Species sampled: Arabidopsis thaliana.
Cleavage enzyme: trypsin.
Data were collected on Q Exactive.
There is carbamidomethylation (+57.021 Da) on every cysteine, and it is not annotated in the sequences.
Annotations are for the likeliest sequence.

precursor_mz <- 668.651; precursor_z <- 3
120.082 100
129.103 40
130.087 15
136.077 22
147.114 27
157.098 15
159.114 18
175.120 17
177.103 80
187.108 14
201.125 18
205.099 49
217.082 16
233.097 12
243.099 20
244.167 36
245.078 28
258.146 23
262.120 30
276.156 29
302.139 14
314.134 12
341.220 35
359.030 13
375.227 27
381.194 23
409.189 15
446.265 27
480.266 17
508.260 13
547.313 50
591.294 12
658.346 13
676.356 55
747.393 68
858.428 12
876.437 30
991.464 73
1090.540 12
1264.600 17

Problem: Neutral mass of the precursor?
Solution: It comes to 2002.931 Da, via (m/z − 1.00728) × 3.

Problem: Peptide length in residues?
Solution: Residue count: 19.

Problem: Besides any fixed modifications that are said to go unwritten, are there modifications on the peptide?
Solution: None to report.

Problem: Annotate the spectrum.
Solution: 147.114 -> y1; 276.156 -> y2; 375.227 -> y3; 446.265 -> y4; 547.313 -> y5; 676.356 -> y6; 747.393 -> y7; 876.437 -> y8; 991.464 -> y9; 1090.540 -> y10; 1264.600 -> y12; 205.099 -> b2; 262.120 -> b3; 409.189 -> b4; 508.260 -> b5; 129.103 -> y1-H2O; 130.087 -> y1-NH3; 258.146 -> y2-H2O; 658.346 -> y6-H2O; 858.428 -> y8-H2O; 591.294 -> b6-H2O; 177.103 -> a2; 381.194 -> a4; 480.266 -> a5; 159.114 -> int. SV-CO; 187.108 -> int. SV; 201.125 -> int. VT; 217.082 -> int. DE-CO; 233.097 -> int. TM; 245.078 -> int. DE; 302.139 -> int. SVD; 120.082 -> F immonium

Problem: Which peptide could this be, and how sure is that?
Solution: GFGFVTMSSVDEAETAVEK - confident, 99%

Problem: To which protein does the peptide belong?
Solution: 31 kDa ribonucleoprotein, chloroplastic (CP31A, Q04836), residues 192 to 210 (not unique: other genes encoding it, 2).

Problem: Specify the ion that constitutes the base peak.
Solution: m/z 120.082 is F immonium: the immonium ion of phenylalanine.

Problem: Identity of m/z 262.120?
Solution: For m/z 262.120, the assignment is b3: the first 3 residues (GFG), charge 1+.